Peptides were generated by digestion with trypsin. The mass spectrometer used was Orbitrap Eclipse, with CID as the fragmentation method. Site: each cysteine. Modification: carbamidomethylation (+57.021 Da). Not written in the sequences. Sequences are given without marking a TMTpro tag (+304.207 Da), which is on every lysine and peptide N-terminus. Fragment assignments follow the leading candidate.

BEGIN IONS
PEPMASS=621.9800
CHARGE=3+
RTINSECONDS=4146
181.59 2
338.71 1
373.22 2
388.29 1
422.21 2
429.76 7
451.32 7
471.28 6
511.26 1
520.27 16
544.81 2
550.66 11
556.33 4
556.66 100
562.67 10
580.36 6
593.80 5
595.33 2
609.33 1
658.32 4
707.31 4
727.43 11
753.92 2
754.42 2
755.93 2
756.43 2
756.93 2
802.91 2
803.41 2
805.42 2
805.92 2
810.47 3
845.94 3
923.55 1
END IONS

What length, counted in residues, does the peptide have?
9 amino acid residues.

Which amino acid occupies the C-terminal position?
K, lysine.

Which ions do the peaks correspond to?
338.71 (b3++) | 373.22 (b4-H3PO4++) | 422.21 (b4++) | 429.76 (b5-H3PO4++) | 451.32 (y1+) | 520.27 (b6-H3PO4++) | 580.36 (y2+) | 593.80 (b7-H3PO4++) | 658.32 (b8-H3PO4++) | 707.31 (b8++) | 727.43 (y3+) | 810.47 (y4-H3PO4+) | 923.55 (y5-H3PO4+)

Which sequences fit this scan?
NTRS[Phospho]LT[Phospho]FEK [probable, 95%] / NT[Phospho]RSLT[Phospho]FEK [outside chance, 5%]
The site of the modification is ambiguous.

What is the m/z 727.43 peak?
At m/z 727.43: y3+, corresponding to the last 3 residues (FEK), charge 1+.